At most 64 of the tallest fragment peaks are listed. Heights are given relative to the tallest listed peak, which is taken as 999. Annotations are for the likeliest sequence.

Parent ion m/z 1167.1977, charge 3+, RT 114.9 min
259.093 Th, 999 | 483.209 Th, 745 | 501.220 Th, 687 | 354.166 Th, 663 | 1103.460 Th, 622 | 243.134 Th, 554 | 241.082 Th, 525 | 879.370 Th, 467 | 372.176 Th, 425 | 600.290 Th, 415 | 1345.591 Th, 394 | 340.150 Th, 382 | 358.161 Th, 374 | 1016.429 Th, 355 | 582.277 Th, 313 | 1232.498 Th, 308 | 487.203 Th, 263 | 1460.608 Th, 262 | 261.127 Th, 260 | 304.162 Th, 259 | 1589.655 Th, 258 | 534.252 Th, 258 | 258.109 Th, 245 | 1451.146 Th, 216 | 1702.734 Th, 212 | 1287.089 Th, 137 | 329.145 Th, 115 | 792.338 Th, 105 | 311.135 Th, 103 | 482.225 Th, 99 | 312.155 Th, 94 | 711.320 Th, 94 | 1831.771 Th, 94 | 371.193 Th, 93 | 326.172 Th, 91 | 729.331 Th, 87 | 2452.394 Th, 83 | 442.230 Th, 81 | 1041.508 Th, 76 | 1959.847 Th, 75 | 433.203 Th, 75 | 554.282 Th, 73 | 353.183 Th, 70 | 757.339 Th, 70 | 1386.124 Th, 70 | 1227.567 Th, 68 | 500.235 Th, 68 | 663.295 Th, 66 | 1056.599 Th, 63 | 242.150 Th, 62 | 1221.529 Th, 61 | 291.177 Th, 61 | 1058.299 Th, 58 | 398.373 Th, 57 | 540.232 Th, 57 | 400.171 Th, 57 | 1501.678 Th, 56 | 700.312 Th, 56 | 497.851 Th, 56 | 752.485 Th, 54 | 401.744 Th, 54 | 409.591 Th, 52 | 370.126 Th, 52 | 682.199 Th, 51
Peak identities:
304.162  y2 +ER
433.203  y3 +E
534.252  y4 +T
663.295  y5 +E
792.338  y6 +E
879.370  y7 +S
1016.429  y8 +H
1103.460  y9 +S
1232.498  y10 +E
1345.591  y11 +L
1460.608  y12 +D
1589.655  y13 +E
1702.734  y14 +L
1831.771  y15 +E
1959.847  y16 +Q
1386.124  y23++
243.134  b2 +EI
372.176  b3 +E
501.220  b4 +E
600.290  b5 +V
729.331  b6 +E
1041.508  b9 +AQL
1221.529  y20-NH3++
354.166  b3-H2O
483.209  b4-H2O
582.277  b5-H2O
711.320  b6-H2O
241.082  internal EE-H2O
242.150  internal QL
258.109  internal QE
259.093  internal EE
311.135  internal EAQ-H2O
329.145  internal EAQ
340.150  internal EEV-H2O
353.183  internal LQE-H2O
358.161  internal EEV
371.193  internal LQE
442.230  internal EAQL
487.203  internal EEVE
500.235  internal QELE
Top hit: EIEEVEAQLQELEQELEDLESHSEETEER
Estimated probability: 99%
Other candidates: none in contention
PTMs: none
Chemical formula: C144H227N37O64
Calculated monoisotopic mass: 3498.5646 Da
Precursor error: +1.9 ppm
Explained intensity: 85%
Order not fixed by the main ion series: E1-I2, A7-L9, Q10-E13, E28-R29

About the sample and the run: Digest: trypsin. The instrument in this experiment was Q Exactive.